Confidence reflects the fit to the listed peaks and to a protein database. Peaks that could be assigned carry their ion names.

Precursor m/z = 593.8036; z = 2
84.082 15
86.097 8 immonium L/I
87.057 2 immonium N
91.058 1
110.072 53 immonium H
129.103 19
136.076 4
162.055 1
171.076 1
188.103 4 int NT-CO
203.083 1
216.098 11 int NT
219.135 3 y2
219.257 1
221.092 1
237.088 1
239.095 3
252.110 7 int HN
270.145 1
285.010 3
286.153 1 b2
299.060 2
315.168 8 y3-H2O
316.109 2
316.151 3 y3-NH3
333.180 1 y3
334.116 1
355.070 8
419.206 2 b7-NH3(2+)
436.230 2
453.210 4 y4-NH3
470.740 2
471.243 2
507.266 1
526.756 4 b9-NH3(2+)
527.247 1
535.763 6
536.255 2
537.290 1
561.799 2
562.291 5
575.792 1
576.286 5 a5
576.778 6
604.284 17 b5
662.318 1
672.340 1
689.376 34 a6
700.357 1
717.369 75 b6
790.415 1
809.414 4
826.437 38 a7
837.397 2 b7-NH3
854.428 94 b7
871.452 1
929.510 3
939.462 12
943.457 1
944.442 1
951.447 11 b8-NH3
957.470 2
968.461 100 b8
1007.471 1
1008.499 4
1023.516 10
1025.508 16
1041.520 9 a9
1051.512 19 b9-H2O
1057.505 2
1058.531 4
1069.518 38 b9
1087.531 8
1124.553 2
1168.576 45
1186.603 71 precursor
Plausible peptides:
  REFGNLHNTV 99%
Modified residues: none | Formula: C51H79N17O16 | Bonds covered: 6 of 9 | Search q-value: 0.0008 | Organism: Homo sapiens | Precursor neutral mass: 1185.593 Da

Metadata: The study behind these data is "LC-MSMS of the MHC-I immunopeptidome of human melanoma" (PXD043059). The origin of the sample is Homo sapiens. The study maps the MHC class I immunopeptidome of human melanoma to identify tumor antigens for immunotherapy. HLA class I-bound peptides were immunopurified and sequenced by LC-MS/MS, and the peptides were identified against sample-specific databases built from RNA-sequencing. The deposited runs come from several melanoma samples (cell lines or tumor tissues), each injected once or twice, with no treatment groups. Conditions of this sample: extract: MHC class I immunoprecipitated peptides. Enzyme field: none; sample not digested. Instrument = orbitrap.